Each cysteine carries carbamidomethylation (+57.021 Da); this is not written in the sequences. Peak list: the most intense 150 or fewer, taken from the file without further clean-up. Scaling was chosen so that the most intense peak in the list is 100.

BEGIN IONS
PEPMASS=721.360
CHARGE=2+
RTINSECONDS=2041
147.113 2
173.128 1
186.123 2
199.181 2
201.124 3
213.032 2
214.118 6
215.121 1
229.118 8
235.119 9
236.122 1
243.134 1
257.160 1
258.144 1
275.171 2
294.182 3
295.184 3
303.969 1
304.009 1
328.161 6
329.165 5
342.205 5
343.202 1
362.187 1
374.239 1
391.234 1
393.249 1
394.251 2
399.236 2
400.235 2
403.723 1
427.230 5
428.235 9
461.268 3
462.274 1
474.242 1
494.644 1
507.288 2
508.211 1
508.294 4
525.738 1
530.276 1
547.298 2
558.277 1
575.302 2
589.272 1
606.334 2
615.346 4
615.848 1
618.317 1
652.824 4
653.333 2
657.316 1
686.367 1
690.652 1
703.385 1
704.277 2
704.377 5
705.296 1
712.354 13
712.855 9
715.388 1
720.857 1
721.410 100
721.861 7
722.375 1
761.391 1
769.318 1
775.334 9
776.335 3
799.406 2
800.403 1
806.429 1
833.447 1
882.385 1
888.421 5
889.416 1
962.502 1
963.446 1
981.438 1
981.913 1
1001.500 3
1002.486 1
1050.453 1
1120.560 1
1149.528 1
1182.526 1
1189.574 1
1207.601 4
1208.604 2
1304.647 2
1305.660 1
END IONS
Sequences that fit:
#1 HPSSAECLVSVQK - 99%
Elemental formula: C60H100N18O21S
Monoisotopic mass: 1440.7031 Da
Explained intensity: 21%
Bond coverage: 10 of 12
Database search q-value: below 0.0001
From protein: Nuclear mitotic apparatus protein 1 (NUMA1, A0ABI0P0E9)
Protein's organism: Bos taurus
Fragment ions: 147.113: y1, 235.119: b2, 236.122: b2 isotope, 257.160: y2-H2O, 258.144: y2-NH3, 275.171: y2, 374.239: y3, 461.268: y4, 462.274: y4 isotope, 525.738: b10-H2O++, 652.824: y12++, 712.354: p-H2O++, 712.855: p-H2O++ isotope, 833.447: y7, 882.385: b8, 962.502: y8, 963.446: b9-H2O, 981.438: b9, 1050.453: b10-H2O, 1120.560: y10, 1149.528: b11-H2O, 1189.574: y11-H2O, 1207.601: y11, 1208.604: y11 isotope, 1304.647: y12, 1305.660: y12 isotope

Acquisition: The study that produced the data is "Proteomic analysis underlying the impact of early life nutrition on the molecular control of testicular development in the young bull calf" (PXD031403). Source organism: Bos taurus. Experimental condition: material: testes parenchyma. Cleaved with trypsin. Instrument and fragmentation method: Q Exactive, HCD.